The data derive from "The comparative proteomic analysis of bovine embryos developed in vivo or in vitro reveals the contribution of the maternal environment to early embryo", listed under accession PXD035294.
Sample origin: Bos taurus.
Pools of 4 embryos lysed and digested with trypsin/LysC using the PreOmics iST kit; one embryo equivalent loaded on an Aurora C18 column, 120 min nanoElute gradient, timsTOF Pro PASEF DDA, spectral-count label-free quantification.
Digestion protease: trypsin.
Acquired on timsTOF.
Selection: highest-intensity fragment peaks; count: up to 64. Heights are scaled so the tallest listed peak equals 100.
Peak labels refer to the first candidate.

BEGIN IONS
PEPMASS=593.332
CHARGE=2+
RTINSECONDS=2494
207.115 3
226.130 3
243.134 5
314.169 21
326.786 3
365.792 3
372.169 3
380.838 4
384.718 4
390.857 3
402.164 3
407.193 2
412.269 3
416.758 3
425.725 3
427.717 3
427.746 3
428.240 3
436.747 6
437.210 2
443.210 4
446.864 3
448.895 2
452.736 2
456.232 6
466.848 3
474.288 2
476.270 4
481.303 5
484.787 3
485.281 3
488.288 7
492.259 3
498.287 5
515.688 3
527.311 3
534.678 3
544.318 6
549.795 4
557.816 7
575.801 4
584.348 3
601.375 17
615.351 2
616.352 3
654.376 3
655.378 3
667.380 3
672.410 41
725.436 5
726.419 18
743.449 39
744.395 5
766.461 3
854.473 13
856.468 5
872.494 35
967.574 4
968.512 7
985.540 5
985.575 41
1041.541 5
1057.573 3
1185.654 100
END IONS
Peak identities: 488.288 = y4, 601.375 = y5, 672.410 = y6, 743.449 = y7, 872.494 = y8, 436.747 = y8(2+), 985.575 = y9, 557.816 = y10(2+), 314.169 = b3, 443.210 = b4, 854.473 = b8, 427.746 = b8(2+), 968.512 = b9, 584.348 = y5-NH3, 655.378 = y6-NH3, 726.419 = y7-NH3, 428.240 = y8-NH3(2+), 967.574 = y9-H2O, 484.787 = y9-NH3(2+), 1185.654 = p, 243.134 = EL internal
Assignment: AELEAALRNAK
Confidence: 0.99
PTMs: none
Chemical formula: C50H88N16O17
Theoretical neutral mass: 1184.6513 Da
Explained intensity: 72%
Cleavages seen: 9 of 10
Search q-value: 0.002
Neutral mass: 1184.649 Da
Order not shown by the fragments: A10-K11